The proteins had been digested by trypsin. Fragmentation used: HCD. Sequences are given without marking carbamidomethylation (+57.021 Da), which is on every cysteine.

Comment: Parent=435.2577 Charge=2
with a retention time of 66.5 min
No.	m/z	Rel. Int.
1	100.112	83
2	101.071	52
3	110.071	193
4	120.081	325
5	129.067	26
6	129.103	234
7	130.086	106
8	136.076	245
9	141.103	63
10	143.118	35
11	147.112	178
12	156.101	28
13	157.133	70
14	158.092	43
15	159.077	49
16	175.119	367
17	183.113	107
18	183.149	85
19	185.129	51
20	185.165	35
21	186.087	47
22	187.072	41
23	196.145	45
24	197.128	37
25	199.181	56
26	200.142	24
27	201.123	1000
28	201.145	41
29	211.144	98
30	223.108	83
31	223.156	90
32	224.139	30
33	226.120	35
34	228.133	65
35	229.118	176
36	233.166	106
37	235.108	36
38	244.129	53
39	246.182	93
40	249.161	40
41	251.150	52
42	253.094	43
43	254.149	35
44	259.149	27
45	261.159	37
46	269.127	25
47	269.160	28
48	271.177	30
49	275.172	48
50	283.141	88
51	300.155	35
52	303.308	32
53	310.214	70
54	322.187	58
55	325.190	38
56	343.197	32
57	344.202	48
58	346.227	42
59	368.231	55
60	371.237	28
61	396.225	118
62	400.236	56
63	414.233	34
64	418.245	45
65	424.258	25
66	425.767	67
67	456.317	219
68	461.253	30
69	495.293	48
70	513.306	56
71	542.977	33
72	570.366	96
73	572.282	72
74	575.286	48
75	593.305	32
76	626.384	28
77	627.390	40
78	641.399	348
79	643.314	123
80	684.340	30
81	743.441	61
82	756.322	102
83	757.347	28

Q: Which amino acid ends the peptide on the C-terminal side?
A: Lysine (K)

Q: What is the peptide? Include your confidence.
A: DLANPIVK, 0.98

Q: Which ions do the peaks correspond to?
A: 147.112 -> y1 | 246.182 -> y2 | 456.317 -> y4 | 570.366 -> y5 | 641.399 -> y6 | 229.118 -> b2 | 300.155 -> b3 | 129.103 -> y1-18 | 130.086 -> y1-17 | 201.123 -> a2 | 283.141 -> int ANP | 310.214 -> int PIV | 396.225 -> int LANP | 424.258 -> int NPIV

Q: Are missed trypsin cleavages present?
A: There are none.

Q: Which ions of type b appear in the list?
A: b2 and b3.

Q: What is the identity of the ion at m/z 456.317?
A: The ion observed at m/z 456.317 is y4. It represents the last 4 residues (PIVK), charge 1+.

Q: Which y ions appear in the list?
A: y1, y2, y4, y5 and y6.